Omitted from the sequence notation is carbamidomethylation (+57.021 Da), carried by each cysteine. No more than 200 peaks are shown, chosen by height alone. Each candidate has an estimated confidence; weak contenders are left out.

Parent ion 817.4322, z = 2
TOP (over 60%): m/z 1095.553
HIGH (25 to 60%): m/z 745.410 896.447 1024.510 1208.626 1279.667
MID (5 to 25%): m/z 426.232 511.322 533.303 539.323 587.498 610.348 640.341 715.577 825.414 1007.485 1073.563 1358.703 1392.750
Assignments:
533.30 → y4
825.41 → y6
896.45 → y7
1024.51 → y8
1095.55 → y9
1208.63 → y10
1279.67 → y11
640.34 → y11++
1392.75 → y12
745.41 → y13++
426.23 → b5
539.32 → b6
610.35 → b7
1358.70 → b13
1007.49 → y8-NH3
511.32 → a6
Suggested sequence: GSPLALAQAYETREK, 99%
Share of listed intensity explained: 94%
Cleavages seen: 10 of 14
Taxon: Arabidopsis thaliana
Observed mass: 1632.850 Da

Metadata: Species of origin: Arabidopsis thaliana. Conditions of this sample: strain: Col-0; time: 2.5 weeks growth; medium: soil, 16 hour photoperiod. The protease used was trypsin. Acquisition instrument: Q Exactive.